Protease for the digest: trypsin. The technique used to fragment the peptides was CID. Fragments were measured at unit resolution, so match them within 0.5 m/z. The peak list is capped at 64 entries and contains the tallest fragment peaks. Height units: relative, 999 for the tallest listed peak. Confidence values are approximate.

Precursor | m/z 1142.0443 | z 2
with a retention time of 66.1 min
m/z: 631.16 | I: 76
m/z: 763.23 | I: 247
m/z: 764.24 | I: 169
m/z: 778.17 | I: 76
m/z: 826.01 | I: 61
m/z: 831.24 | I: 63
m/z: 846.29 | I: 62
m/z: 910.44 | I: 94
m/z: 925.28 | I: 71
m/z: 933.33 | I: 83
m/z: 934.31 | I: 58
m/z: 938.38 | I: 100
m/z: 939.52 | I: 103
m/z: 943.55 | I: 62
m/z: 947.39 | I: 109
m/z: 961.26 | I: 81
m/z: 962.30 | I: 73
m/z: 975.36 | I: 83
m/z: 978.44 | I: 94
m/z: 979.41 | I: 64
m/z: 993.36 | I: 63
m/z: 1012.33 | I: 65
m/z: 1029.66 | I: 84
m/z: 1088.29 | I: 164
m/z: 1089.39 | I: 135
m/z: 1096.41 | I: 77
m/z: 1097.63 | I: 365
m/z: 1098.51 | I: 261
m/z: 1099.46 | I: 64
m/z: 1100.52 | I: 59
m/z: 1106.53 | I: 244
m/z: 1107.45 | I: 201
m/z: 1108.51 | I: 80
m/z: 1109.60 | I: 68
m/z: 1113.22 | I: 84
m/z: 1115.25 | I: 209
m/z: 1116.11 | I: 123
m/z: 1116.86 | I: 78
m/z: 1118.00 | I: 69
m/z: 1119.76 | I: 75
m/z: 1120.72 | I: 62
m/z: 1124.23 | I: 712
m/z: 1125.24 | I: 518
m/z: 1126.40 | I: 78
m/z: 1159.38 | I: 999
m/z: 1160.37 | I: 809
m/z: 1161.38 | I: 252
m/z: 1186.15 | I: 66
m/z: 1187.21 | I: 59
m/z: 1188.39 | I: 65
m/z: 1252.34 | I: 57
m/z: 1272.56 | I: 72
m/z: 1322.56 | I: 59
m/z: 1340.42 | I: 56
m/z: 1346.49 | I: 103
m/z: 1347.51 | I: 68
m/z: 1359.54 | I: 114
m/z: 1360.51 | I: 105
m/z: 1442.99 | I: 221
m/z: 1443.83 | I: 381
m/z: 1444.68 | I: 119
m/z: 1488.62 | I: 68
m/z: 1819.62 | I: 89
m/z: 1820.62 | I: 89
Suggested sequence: EQDIYFQSIPEAVTETEQR (prob. 0.90)
Mods: none
Formula: C99H151N25O37
Monoisotopic mass: 2282.0703 Da
Mass error: +1.7 ppm
Matched intensity: 45%
Measured neutral mass: 2282.074 Da
Order taken from the database: E1-Q7, P10-E11, A12-V13, T14-R19
Peak assignments:
631.16: b5-H2O
763.23: y6
778.17: b6-H2O
933.33: y8
934.31: y8 isotope
993.36: b8-H2O
1096.41: a9
1106.53: b9-H2O
1124.23: b9
1125.24: b9 isotope
1159.38: y10
1160.37: y10 isotope
1272.56: y11
1322.56: a11
1359.54: y12
1360.51: y12 isotope